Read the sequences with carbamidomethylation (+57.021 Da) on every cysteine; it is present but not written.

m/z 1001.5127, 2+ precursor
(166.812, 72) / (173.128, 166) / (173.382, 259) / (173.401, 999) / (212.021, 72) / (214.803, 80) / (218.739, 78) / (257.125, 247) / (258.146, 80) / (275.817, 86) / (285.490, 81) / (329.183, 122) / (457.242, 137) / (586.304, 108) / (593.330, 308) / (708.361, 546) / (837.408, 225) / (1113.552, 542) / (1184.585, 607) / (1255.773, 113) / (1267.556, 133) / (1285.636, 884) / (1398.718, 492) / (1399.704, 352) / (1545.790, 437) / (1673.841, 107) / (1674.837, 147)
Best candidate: TVQQFLTAIYEN[Deamidated]GFIEK (99%)
Modifications: deamidation on N12
Elemental formula: C93H140N20O29
Theoretical neutral mass: 2001.0095 Da
Mass error: +0.7 ppm
Intensity explained: 69%
Backbone bonds with an ion: 9 of 16
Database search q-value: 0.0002
Protein's organism: Ferrimicrobium acidiphilum
Measured neutral mass: 2001.011 Da
Fragment ions: [(593.33, "y5+"), (708.36, "y6+"), (837.41, "y7+"), (1113.55, "y9+"), (1184.59, "y10+"), (1285.64, "y11+"), (1398.72, "y12+"), (1545.79, "y13+"), (1673.84, "y14+"), (329.18, "b3+"), (457.24, "b4+"), (258.15, "y2-H2O+"), (586.30, "b5-H2O+"), (173.13, "a2+"), (257.13, "internal QQ"), (1674.84, "y14+ isotope")]

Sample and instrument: The sample was prepared from Ferrimicrobium acidiphilum DSM 19497. The sample: run type: fraction series; strain: DSM 19497; material: cells; fraction: basic reverse phase fraction 02. The proteins underwent trypsin digestion. Instrument: Orbitrap Fusion, HCD.